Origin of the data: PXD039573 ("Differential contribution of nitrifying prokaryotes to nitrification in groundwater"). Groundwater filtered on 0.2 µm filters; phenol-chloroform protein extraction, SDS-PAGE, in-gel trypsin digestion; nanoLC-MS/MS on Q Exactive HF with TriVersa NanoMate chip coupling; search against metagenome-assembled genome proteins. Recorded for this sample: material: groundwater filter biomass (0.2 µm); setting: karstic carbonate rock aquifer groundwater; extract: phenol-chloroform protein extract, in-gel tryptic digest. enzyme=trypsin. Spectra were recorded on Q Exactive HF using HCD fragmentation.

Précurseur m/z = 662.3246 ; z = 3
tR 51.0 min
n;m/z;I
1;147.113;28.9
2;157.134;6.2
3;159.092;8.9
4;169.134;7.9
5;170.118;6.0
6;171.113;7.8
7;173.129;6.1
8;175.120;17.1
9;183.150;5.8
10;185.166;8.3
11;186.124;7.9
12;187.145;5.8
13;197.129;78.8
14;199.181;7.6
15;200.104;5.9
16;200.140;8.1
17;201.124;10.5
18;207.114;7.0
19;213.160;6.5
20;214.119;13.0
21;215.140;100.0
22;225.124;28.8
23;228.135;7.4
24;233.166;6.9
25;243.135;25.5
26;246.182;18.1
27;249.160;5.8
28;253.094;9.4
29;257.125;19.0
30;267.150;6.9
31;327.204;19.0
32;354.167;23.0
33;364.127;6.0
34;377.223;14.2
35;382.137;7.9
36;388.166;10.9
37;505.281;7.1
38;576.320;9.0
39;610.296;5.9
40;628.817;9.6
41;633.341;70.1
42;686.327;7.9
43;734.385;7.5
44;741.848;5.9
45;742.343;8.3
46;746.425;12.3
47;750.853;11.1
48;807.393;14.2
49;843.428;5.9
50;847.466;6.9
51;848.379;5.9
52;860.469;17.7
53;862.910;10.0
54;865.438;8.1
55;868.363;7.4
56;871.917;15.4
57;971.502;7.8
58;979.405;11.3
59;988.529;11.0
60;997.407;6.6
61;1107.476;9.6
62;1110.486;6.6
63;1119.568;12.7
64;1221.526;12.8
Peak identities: 147.113 (y1 +K), 246.182 (y2 +V), 377.223 (y3 +M), 505.281 (y4 +Q), 576.320 (y5 +A), 633.341 (y6 +G), 746.425 (y7 +I), 860.469 (y8 +N), 988.529 (y9 +Q), 1119.568 (y10 +M), 628.817 (y11²⁺ +H), 686.327 (y12²⁺ +D), 750.853 (y13²⁺ +E), 807.393 (y14²⁺ +L), 871.917 (y15²⁺ +E), 243.135 (b2 +EI), 971.502 (y9-NH3), 741.848 (y13-H2O²⁺), 742.343 (y13-NH3²⁺), 862.910 (y15-H2O²⁺), 225.124 (b2-H2O), 354.167 (b3-H2O), 848.379 (b7-H2O), 1107.476 (b9-H2O), 1221.526 (b10-H2O), 215.140 (a2), 171.113 (int. IG), 200.104 (int. AQ), 200.140 (int. NI-CO), 228.135 (int. NI), 253.094 (int. DH), 257.125 (int. GAQ), 364.127 (int. EDH-H2O), 382.137 (int. EDH), 388.166 (int. GAQM)
Potential peptides:
  EIELEDHMQNIGAQMVK - 0.99
Chemical formula: C83H137N23O29S2 | Intensity explained: 65% | Backbone bonds with an ion: 15 of 16 | Measured neutral mass: 1983.952 Da | Stretches of unproven order: E1-I2